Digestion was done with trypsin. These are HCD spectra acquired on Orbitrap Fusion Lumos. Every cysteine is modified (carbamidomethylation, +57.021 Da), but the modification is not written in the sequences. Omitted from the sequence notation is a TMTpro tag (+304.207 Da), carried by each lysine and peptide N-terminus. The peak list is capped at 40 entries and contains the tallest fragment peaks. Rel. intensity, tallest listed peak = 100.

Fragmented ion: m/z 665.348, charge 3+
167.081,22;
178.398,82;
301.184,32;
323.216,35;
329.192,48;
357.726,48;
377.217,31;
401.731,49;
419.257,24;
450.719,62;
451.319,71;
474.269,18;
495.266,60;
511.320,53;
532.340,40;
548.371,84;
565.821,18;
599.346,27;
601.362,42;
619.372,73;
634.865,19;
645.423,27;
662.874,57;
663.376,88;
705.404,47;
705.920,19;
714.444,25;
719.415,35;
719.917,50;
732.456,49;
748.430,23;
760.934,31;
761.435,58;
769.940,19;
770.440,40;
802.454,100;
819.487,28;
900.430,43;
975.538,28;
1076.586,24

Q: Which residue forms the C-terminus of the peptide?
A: Arginine (R).

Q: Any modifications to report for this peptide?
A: Modified: yes (phosphorylation on S13).

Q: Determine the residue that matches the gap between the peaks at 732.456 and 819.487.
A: A difference of 87.031 is observed; it matches serine (S), residue mass 87.032.

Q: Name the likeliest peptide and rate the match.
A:
* NLSLSSSTPPLPS[Phospho]PGR (99%)

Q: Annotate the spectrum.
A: y3 = 329.192 | y8-H3PO4^2 = 401.731 | b1 = 419.257 | y8^2 = 450.719 | y5-H3PO4 = 495.266 | b2 = 532.340 | b3-H2O = 601.362 | b3 = 619.372 | y7-H3PO4 = 705.404 | b4-H2O = 714.444 | b4 = 732.456 | b5-NH3 = 802.454 | b5 = 819.487 | y8 = 900.430 | b7-H2O = 975.538 | b8-H2O = 1076.586

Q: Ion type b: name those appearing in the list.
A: b1, b2, b3, b4 and b5.